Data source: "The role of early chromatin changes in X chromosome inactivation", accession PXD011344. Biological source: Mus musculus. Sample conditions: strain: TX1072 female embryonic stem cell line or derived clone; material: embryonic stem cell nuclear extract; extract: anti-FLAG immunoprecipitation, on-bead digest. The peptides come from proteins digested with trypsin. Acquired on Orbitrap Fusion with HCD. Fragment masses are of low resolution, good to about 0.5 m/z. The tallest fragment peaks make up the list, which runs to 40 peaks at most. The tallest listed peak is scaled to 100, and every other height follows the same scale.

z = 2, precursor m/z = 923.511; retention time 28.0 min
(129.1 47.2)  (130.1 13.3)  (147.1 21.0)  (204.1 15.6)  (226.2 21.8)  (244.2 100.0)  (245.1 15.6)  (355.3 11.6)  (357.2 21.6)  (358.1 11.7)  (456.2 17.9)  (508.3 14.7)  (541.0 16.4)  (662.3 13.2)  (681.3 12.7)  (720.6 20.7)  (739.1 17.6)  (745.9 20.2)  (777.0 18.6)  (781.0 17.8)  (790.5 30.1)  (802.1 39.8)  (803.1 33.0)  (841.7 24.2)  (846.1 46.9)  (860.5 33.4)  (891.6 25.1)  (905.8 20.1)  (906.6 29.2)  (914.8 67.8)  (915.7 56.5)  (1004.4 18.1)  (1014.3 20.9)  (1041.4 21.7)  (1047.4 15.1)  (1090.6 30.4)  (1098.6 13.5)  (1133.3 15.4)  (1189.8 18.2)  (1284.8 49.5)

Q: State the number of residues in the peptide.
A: The peptide has 15 residues.

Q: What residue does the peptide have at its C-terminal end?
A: Lysine (K)

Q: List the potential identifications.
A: KIEHSFEVKEYVLPK
Est. probability: 99%

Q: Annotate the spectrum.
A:
m/z 244.2: y2
m/z 914.8: p-18^2
m/z 129.1: y1-18
m/z 802.1: b13^2
m/z 226.2: y2-18
m/z 357.2: y3
m/z 147.1: y1
m/z 456.2: y4
m/z 508.3: b4
m/z 1098.6: b9

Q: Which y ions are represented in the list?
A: y1, y2, y3 and y4.

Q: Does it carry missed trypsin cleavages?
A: Cleavage was missed after K1 and K9, for a total of 2.